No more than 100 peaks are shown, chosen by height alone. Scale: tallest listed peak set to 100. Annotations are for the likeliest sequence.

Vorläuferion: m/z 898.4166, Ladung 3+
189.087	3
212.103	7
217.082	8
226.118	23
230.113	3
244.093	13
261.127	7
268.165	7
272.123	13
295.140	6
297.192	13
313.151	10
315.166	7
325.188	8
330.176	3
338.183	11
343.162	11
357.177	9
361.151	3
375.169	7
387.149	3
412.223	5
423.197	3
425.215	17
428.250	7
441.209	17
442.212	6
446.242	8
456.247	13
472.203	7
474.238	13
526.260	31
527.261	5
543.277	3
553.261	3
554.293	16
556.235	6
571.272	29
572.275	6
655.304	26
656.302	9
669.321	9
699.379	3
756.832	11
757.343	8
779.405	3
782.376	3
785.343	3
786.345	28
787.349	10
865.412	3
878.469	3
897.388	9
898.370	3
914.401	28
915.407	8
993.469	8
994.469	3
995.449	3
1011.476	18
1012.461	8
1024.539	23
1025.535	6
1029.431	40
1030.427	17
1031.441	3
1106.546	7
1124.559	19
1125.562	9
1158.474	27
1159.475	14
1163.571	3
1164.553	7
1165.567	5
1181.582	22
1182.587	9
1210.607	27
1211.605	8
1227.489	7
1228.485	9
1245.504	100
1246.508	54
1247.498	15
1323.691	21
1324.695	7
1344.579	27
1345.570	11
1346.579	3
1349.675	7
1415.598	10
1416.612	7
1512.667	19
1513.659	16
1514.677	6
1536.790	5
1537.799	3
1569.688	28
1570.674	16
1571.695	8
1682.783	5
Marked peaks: int. TS at 189.087 | int. PN at 212.103 | int. SE at 217.082 | int. GPA at 226.118 | int. TQ at 230.113 | int. DQ at 244.093 | int. IGP at 268.165 | b3 at 272.123 | int. PNT-18 at 295.140 | int. PNT at 313.151 | a4 at 315.166 | int. GPAV at 325.188 | y2 at 338.183 | b4 at 343.162 | int. GDAL at 357.177 | y3 at 425.215 | a5 at 428.250 | int. PNTQ at 441.209 | int. PNTQ M+1 at 442.212 | b5 at 456.247 | y4 at 526.260 | y4 M+1 at 527.261 | a6 at 543.277 | b6-18 at 553.261 | int. PNTQI at 554.293 | b6 at 571.272 | b6 M+1 at 572.275 | y5 at 655.304 | y5 M+1 at 656.302 | y13(2+) at 756.832 | b8 at 782.376 | y14(2+) at 785.343 | y6 at 786.345 | y6 M+1 at 787.349 | b9-18 at 865.412 | y7 at 914.401 | y7 M+1 at 915.407 | b10-18 at 993.469 | b10-18 M+1 at 994.469 | b10 at 1011.476 | y8 at 1029.431 | y8 M+1 at 1030.427 | b11-18 at 1106.546 | b11 at 1124.559 | b11 M+1 at 1125.562 | y9 at 1158.474 | y9 M+1 at 1159.475 | b12-18 at 1163.571 | b12-17 at 1164.553 | b12-17 M+1 at 1165.567 | b12 at 1181.582 | b12 M+1 at 1182.587 | y10-18 at 1227.489 | y10-17 at 1228.485 | y10 at 1245.504 | y10 M+1 at 1246.508 | y11 at 1344.579 | b14 at 1349.675 | y12 at 1415.598 | y12 M+1 at 1416.612 | y13 at 1512.667 | y13 M+1 at 1513.659 | y14 at 1569.688 | y15 at 1682.783
Suggested sequence: VGDALDPNTQIGPAVSEDQMETSYR
Confidence: 99%
Elemental formula: C112H177N31O44S
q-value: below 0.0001
Observed mass: 2692.228 Da
Probably mixed in: IM[Oxidation]NVIGEPIDEQGPIR/2 at m/z 898.96, with b2 at 261.127 | b3 at 375.169 | b4 at 474.238 | y6 at 699.379 | y9 at 1024.539 | y11 at 1210.607 | y12 at 1323.691

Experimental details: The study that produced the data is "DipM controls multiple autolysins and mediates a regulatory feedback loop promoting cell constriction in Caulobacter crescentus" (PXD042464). Sample source (organism): Caulobacter vibrioides. Proteolytic enzyme: trypsin. MS2 spectra: HCD, acquired on Q Exactive Plus.